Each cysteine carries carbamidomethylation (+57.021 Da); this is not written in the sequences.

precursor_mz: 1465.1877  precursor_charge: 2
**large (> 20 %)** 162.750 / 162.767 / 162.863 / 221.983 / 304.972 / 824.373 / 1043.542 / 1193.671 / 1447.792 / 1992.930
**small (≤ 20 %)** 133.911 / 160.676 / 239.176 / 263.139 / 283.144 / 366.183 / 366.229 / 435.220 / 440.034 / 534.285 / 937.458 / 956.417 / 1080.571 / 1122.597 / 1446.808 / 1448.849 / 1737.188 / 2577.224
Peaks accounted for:
y(5)	435.220
y(6) +V	534.285
y(20)	1992.930
b(2) +VY	263.139
b(6)	824.373
b(7) +I	937.458
Peptide: VYYFNHITNASQWERPSGGSTVGGSSK
Match confidence: 60%

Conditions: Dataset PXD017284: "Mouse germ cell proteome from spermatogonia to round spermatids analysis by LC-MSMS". Biological source: Mus musculus. Sample conditions: material: male germ cells; fraction: fraction 5. The proteins had been digested by trypsin. Instrument: Q Exactive HF; fragmentation: HCD.